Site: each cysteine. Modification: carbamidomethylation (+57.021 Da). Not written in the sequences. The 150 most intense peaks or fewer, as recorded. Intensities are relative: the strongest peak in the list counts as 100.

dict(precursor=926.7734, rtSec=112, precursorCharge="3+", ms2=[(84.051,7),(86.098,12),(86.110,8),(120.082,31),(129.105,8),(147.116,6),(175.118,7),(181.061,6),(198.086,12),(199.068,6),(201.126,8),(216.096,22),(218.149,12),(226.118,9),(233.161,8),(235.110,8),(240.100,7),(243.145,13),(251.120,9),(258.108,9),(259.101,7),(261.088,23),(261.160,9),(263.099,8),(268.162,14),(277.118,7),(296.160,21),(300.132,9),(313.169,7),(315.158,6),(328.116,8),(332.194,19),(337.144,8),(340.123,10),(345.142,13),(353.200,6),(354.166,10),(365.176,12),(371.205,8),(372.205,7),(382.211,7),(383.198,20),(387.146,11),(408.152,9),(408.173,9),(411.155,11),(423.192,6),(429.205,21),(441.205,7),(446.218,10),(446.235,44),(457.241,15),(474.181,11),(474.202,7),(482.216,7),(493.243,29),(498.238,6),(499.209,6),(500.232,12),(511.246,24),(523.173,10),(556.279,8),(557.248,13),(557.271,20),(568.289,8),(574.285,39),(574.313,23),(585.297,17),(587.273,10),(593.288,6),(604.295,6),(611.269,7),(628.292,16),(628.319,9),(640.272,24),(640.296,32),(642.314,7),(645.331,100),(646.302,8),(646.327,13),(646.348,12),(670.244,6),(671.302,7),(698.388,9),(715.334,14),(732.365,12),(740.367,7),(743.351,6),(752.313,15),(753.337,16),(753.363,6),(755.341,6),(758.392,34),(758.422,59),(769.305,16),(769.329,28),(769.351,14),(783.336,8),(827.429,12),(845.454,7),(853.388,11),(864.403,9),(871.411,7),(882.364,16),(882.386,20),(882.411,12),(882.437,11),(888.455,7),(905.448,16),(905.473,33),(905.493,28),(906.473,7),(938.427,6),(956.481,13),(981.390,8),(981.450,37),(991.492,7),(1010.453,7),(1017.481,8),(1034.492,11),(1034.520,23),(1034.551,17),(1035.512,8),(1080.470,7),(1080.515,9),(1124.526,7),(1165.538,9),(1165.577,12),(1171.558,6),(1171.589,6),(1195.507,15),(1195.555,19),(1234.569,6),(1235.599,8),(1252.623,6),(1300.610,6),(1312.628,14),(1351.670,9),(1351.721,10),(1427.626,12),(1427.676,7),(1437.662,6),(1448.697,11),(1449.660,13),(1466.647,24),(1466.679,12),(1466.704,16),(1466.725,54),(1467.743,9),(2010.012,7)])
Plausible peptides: {"(pyro)-QALSQEEIQNKVDFMEFLAQNNAK": "confident, 99%"}
Formula: C121H188N32O41S
Calculated monoisotopic mass: 2777.3330 Da
Share of listed intensity explained: 47%
Protein's organism: Helicobacter pylori
Residues whose order the peaks leave open: Q1-L3, Q9-N10, A23-K24
Identified fragments:
ion	m/z
y2 +AK	218.15
y3 +N	332.19
y4 +N	446.24
y5 +Q	574.29
y6 +A	645.33
y7 +L	758.42
y8 +F	905.49
y9 +E	1034.52
y10 +M	1165.58
y11 +F	1312.63
y12 +D	1427.68
y17	2010.01
b3 +(pyro)-QAL	296.16
b4 +S	383.20
b5 +Q	511.25
b6 +E	640.30
b7 +E	769.33
b8 +I	882.41
b10 +QN	1124.53
b11 +K	1252.62
b12 +V	1351.67
b13 +D	1466.70
y2-NH3	201.13
y4-NH3	429.21
y5-NH3	557.27
y6-NH3	628.29
y7-NH3^2	371.21
y8-NH3	888.46
y9-NH3	1017.48
y13-NH3^2	755.34
b4-H2O	365.18
b5-H2O	493.24
b7-NH3	752.31
b8-H2O	864.40
b11-NH3	1235.60
b13-H2O	1448.70
b13-NH3	1449.66
a3	268.16
SQ-H2O internal	198.09
SQ internal	216.10
NK internal	243.15
QE internal	258.11
ME internal	261.09
FL internal	261.16
EF internal	277.12
NNA internal	300.13
SQE internal	345.14
NKVD internal	457.24
SQEE internal	474.18
QEEI internal	500.23
imm L/I	86.10
imm F	120.08

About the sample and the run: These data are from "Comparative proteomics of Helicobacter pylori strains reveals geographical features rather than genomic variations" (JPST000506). The proteins underwent trypsin digestion.